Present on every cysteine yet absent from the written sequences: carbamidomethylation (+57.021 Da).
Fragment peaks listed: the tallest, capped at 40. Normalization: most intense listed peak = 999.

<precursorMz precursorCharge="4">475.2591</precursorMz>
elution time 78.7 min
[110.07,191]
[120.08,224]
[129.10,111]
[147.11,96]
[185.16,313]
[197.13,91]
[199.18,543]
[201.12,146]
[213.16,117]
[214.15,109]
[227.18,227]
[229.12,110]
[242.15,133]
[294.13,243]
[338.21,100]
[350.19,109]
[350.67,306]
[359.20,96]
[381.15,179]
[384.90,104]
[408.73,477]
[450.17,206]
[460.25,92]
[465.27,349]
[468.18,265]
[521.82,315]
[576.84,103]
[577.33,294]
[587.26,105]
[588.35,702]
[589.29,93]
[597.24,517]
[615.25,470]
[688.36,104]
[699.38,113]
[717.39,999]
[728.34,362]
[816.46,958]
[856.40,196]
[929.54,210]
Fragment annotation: imm H 110.07, imm F 120.08, y1-H2O 129.10, y1 147.11, internal IV-CO 185.16, internal LI-CO 199.18, internal VE-CO 201.12, internal IV 213.16, internal LQ-CO 214.15, internal LI 227.18, internal VE 229.12, internal LQ 242.15, y6-H2O(2+) 350.19, y6(2+) 359.20, b3 381.15, y7(2+) 408.73, b4-H2O 450.17, y8(2+) 465.27, b4 468.18, y9(2+) 521.82, y10-H2O(2+) 576.84, y10-NH3(2+) 577.33, a5 587.26, y5 588.35, b5-H2O 597.24, b5 615.25, y6-H2O 699.38, y6 717.39, b6 728.34, y7 816.46, b7 856.40, y8 929.54
Peptide call: DQHSFLQLIVEGLRDK (prob. 99%)
PTMs: none
Mass error: +0.8 ppm
Intensity explained: 89%
Protein match: Glucose-6-phosphate isomerase (pgi, A0AA86ALY4)
Protein positions: 284-299
Observed mass: 1897.007 Da

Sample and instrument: Species in the dataset: Sulfurospirillum multivorans and Sulfurospirillum cavolei NBRC 109482. The sample: material: cells; extract: crude extract, short SDS gel cleanup. The proteins were cleaved with trypsin. Fragmentation by HCD; spectra measured on Orbitrap Fusion.